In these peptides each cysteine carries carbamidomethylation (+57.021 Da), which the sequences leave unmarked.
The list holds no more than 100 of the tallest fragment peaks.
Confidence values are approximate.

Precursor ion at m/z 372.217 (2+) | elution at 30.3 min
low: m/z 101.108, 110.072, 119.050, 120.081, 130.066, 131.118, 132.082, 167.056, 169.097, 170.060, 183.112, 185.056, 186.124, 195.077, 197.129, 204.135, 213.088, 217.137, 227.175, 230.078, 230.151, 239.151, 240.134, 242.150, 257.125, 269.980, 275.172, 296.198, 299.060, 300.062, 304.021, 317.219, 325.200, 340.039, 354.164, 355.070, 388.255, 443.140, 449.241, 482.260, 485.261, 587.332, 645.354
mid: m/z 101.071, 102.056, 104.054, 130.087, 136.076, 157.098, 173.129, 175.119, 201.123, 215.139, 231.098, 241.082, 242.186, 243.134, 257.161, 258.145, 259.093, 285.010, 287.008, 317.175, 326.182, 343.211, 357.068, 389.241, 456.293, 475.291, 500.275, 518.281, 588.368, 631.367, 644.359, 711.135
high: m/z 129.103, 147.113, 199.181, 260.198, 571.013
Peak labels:
175.119  y1 +R
343.211  y3 +PA
456.293  y4 +I
587.332  y5 +M
644.359  y6 +G
157.098  b2 +VG
325.200  y3-H2O
326.182  y3-NH3
129.103  a2
104.054  immonium M
Peptide: VGMIPAR (confidence 95%)
PTMs: none | Chemical formula: C32H58N10O8S | Bonds covered: 5 of 6 | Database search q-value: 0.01 | From protein: PHP domain protein (TPHV1_170020, A0A0B7GRQ1) | Residues: 391-397 | Observed mass: 742.419 Da

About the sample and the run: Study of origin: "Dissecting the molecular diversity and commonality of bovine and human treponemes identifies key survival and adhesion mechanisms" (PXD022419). Digest: trypsin. Mass spectrometer: Q Exactive.